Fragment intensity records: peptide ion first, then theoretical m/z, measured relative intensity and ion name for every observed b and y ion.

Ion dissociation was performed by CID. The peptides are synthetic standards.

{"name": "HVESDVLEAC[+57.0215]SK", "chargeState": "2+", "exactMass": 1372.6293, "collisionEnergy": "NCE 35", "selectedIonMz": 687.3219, "ms2": [[234.145, 2, "y2"], [237.135, 22, "b2"], [334.156, 1, "b6²⁺"], [354.173, 1, "y6²⁺"], [366.177, 5, "b3"], [390.698, 1, "b7²⁺"], [394.175, 7, "y3"], [403.707, 1, "y7²⁺"], [453.209, 2, "b4"], [455.219, 3, "b8²⁺"], [461.221, 1, "y8²⁺"], [465.213, 20, "y4"], [490.738, 2, "b9²⁺"], [504.737, 1, "y9²⁺"], [568.236, 14, "b5"], [569.258, 3, "y10²⁺"], [570.753, 1, "b10²⁺"], [594.255, 12, "y5"], [614.269, 1, "b11²⁺"], [618.792, 2, "y11²⁺"], [667.305, 12, "b6"], [707.339, 13, "y6"], [780.389, 11, "b7"], [806.408, 18, "y7"], [909.431, 16, "b8"], [921.435, 7, "y8"], [980.468, 9, "b9"], [1008.467, 27, "y9"], [1137.509, 100, "y10"], [1140.499, 5, "b10"], [1227.531, 2, "b11"], [1236.578, 20, "y11"]]}

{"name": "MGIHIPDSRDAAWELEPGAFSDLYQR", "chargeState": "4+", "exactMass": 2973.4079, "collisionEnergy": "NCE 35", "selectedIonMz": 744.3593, "ms2": [[220.110, 1, "b4²⁺"], [290.166, 1, "y4²⁺"], [302.153, 1, "b3"], [303.178, 2, "y2"], [325.178, 1, "b6²⁺"], [347.680, 1, "y5²⁺"], [391.196, 1, "y6²⁺"], [398.529, 1, "b11³⁺"], [422.208, 1, "b12³⁺"], [426.208, 1, "b8²⁺"], [439.212, 1, "b4"], [464.730, 3, "y7²⁺"], [466.241, 9, "y3"], [484.235, 1, "b13³⁺"], [500.248, 1, "y8²⁺"], [504.258, 1, "b9²⁺"], [527.249, 2, "b14³⁺"], [552.296, 2, "b5"], [561.772, 1, "b10²⁺"], [564.944, 3, "b15³⁺"], [577.285, 52, "y10²⁺"], [579.325, 8, "y4"], [597.290, 1, "b11²⁺"], [607.958, 8, "b16³⁺"], [632.809, 2, "b12²⁺"], [640.309, 2, "b17³⁺"], [641.807, 3, "y11²⁺"], [649.349, 1, "b6"], [659.316, 3, "b18³⁺"], [682.995, 13, "b19³⁺"], [694.352, 9, "y5"], [698.349, 2, "y12²⁺"], [708.676, 2, "y18³⁺"], [725.848, 20, "b13²⁺"], [732.018, 8, "b20³⁺"], [761.028, 6, "b21³⁺"], [764.376, 3, "b7"], [776.029, 1, "y20³⁺"], [781.384, 12, "y6"], [790.370, 16, "b14²⁺"], [808.380, 1, "y21³⁺"], [846.075, 1, "y22³⁺"], [846.912, 17, "b15²⁺"], [851.408, 3, "b8"], [855.910, 1, "y14²⁺"], [891.420, 8, "b24³⁺"], [891.428, 8, "y15²⁺"], [891.761, 8, "y23³⁺"], [911.433, 100, "b16²⁺"], [926.947, 1, "y16²⁺"], [928.452, 9, "y7"], [929.456, 6, "y24³⁺"], [934.106, 1, "b25³⁺"], [948.463, 1, "y25³⁺"], [959.959, 2, "b17²⁺"], [984.460, 1, "y17²⁺"], [988.470, 6, "b18²⁺"], [999.489, 2, "y8"], [1007.509, 1, "b9"], [1023.989, 18, "b19²⁺"], [1056.511, 2, "y9"], [1062.511, 1, "y18²⁺"], [1097.523, 2, "b20²⁺"], [1122.536, 1, "b10"], [1141.039, 1, "b21²⁺"], [1153.564, 8, "y10"], [1163.540, 1, "y20²⁺"], [1193.573, 1, "b11"], [1198.552, 3, "b22²⁺"], [1212.067, 1, "y21²⁺"], [1255.094, 1, "b23²⁺"], [1264.610, 1, "b12"], [1282.606, 1, "y11"], [1337.138, 1, "y23²⁺"], [1400.655, 1, "b25²⁺"], [1450.690, 1, "b13"], [1579.732, 1, "b14"]]}

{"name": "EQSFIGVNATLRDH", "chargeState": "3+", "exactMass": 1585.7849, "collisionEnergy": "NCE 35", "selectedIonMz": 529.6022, "ms2": [[156.077, 1, "y1"], [214.106, 1, "y3²⁺"], [258.108, 1, "b2"], [270.648, 1, "y4²⁺"], [271.104, 1, "y2"], [321.172, 1, "y5²⁺"], [345.140, 1, "b3"], [356.690, 1, "y6²⁺"], [413.712, 10, "y7²⁺"], [427.205, 1, "y3"], [463.246, 4, "y8²⁺"], [491.757, 100, "y9²⁺"], [492.209, 47, "b4"], [540.289, 1, "y4"], [548.299, 48, "y10²⁺"], [605.293, 1, "b5"], [621.833, 13, "y11²⁺"], [641.337, 1, "y5"], [662.314, 1, "b6"], [665.349, 34, "y12²⁺"], [712.374, 1, "y6"], [716.365, 1, "b13²⁺"], [729.378, 1, "y13²⁺"], [761.383, 1, "b7"], [826.417, 1, "y7"], [875.426, 1, "b8"], [925.485, 1, "y8"], [946.463, 1, "b9"], [982.506, 1, "y9"]]}

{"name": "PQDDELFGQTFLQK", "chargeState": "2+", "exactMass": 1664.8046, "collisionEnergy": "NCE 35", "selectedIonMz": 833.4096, "ms2": [[275.171, 2, "y2"], [341.146, 19, "b3"], [388.255, 10, "y3"], [411.229, 1, "y7²⁺"], [456.173, 38, "b4"], [535.324, 21, "y4"], [541.306, 1, "y9²⁺"], [585.215, 16, "b5"], [636.372, 34, "y5"], [663.340, 3, "y11²⁺"], [698.299, 21, "b6"], [720.854, 1, "y12²⁺"], [764.430, 11, "y6"], [784.883, 3, "y13²⁺"], [821.452, 100, "y7"], [845.368, 12, "b7"], [902.389, 4, "b8"], [968.520, 100, "y8"], [1030.448, 15, "b9"], [1081.604, 40, "y9"], [1131.495, 10, "b10"], [1210.647, 37, "y10"], [1278.564, 10, "b11"], [1325.674, 15, "y11"], [1391.648, 8, "b12"], [1440.701, 49, "y12"], [1519.706, 15, "b13"], [1568.759, 2, "y13"]]}

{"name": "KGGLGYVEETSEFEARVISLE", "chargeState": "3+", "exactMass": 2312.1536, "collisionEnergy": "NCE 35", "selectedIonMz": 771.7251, "ms2": [[243.145, 1, "b3"], [261.145, 2, "y2"], [288.661, 1, "b6²⁺"], [338.195, 1, "b7²⁺"], [348.177, 8, "y3"], [356.229, 1, "b4"], [394.237, 1, "y7²⁺"], [413.251, 1, "b5"], [461.261, 1, "y4"], [467.237, 1, "b9²⁺"], [517.761, 1, "b10²⁺"], [532.293, 1, "y9²⁺"], [560.329, 1, "y5"], [561.277, 1, "b11²⁺"], [576.314, 1, "b6"], [640.330, 2, "y11²⁺"], [675.382, 1, "b7"], [690.854, 2, "y12²⁺"], [699.333, 3, "b13²⁺"], [755.375, 3, "y13²⁺"], [763.854, 3, "b14²⁺"], [787.467, 1, "y7"], [799.373, 2, "b15²⁺"], [804.425, 1, "b8"], [869.431, 1, "y15²⁺"], [877.423, 8, "b16²⁺"], [916.510, 1, "y8"], [926.957, 13, "b17²⁺"], [933.468, 1, "b9"], [950.962, 1, "y16²⁺"], [979.473, 2, "y17²⁺"], [983.499, 100, "b18²⁺"], [1027.016, 21, "b19²⁺"], [1034.515, 3, "b10"], [1036.015, 3, "y18²⁺"], [1063.578, 1, "y9"], [1064.526, 1, "y19²⁺"], [1083.557, 22, "b20²⁺"], [1093.037, 2, "y20²⁺"], [1121.547, 1, "b11"], [1192.621, 1, "y10"], [1250.590, 1, "b12"], [1279.653, 1, "y11"], [1380.701, 1, "y12"], [1397.658, 1, "b13"], [1526.701, 1, "b14"], [1638.786, 1, "y14"]]}

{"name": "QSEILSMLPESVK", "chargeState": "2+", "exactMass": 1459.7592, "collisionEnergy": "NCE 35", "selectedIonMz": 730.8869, "ms2": [[246.181, 5, "y2"], [333.213, 3, "y3"], [345.140, 1, "b3"], [402.220, 12, "y7²⁺"], [458.225, 6, "b4"], [462.256, 8, "y4"], [502.278, 7, "y9²⁺"], [558.820, 7, "y10²⁺"], [559.309, 100, "y5"], [571.309, 5, "b5"], [623.342, 20, "y11²⁺"], [658.341, 5, "b6"], [666.858, 12, "y12²⁺"], [672.393, 79, "y6"], [789.381, 1, "b7"], [803.433, 15, "y7"], [890.465, 34, "y8"], [902.465, 18, "b8"], [999.518, 1, "b9"], [1003.549, 16, "y9"], [1128.561, 1, "b10"], [1215.593, 2, "b11"], [1314.661, 8, "b12"]]}